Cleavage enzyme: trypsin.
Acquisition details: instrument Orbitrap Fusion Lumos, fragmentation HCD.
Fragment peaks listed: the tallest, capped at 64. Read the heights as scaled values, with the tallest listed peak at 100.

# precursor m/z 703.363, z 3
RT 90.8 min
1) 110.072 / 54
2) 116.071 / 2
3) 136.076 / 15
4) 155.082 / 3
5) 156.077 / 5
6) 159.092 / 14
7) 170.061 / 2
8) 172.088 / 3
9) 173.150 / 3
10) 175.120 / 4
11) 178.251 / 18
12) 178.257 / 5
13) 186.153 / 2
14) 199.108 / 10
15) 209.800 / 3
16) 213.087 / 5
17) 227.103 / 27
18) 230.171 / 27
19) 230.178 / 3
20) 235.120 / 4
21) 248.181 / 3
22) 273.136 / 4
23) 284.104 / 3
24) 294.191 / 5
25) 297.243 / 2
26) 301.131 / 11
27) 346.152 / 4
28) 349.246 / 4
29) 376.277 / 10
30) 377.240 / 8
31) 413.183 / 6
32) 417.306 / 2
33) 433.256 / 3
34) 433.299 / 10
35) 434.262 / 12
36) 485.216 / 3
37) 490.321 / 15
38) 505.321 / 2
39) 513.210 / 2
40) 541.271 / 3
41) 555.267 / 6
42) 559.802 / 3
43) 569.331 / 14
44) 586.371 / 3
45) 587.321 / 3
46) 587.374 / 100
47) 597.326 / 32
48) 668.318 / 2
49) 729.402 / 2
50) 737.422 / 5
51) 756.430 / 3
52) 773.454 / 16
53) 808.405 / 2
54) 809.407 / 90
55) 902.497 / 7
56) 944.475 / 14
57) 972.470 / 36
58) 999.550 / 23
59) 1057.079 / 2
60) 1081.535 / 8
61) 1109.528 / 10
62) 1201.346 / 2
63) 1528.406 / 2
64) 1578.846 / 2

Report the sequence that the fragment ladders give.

A neutral mass of 2107.067 Da follows from the precursor at m/z 703.363 with charge 3+.

In the y series, reading runs from the C-terminus and begins at water plus a proton (19.018):
y1 376.277: +357.259 = K(+229.16)
y2 433.299: +57.022 = G
y3 490.321: +57.022 = G
y4 587.374: +97.053 = P
y5 773.454: +186.080 = W
y6 902.497: +129.043 = E
y7 999.550: +97.053 = P
The gap from the last y ion to the whole peptide (MH+) is 1108.52, which corresponds to a gap, not read here

Take a proton (1.007) as the start and read the b series from the N-terminus:
b1 377.240: +376.233 = F with the terminal +229.16
b2 434.262: +57.022 = G
b3 597.326: +163.064 = Y
b5 809.407: +212.081 = perhaps D + P (order unknown)
b6 972.470: +163.063 = Y
b7 1109.528: +137.058 = H

These steps get as far as (tmt)-FGY<gap 212.081>YHPEWPGGK(tmt), leaving the gaps open.

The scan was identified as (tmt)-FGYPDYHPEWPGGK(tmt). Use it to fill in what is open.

PD accounts for the 212.081 gap (calc. 212.080).
Whole peptide: calculated 2107.057 Da, measured 2107.067.

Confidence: 99%
Ion assignments: 110.07 (imm(H)); 136.08 (imm(Y)); 155.08 (internal-PG); 159.09 (imm(W)); 199.11 (internal-PE-CO); 213.09 (internal-PD); 227.10 (internal-PE); 230.17 (intact tag); 235.12 (internal-HP); 273.14 (internal-YH-CO); 294.19 (y4++); 301.13 (internal-YH); 349.25 (a1); 376.28 (y1); 377.24 (b1); 413.18 (internal-PEW); 433.30 (y2); 434.26 (b2); 490.32 (y3); 513.21 (internal-PDYH); 555.27 (b7++); 559.80 (y8-H2O++); 569.33 (a3); 587.37 (y4); 597.33 (b3); 668.32 (b9++); 756.43 (y5-NH3); 773.45 (y5); 809.41 (b5); 902.50 (y6); 944.48 (a6); 972.47 (b6); 999.55 (y7); 1081.54 (a7); 1109.53 (b7)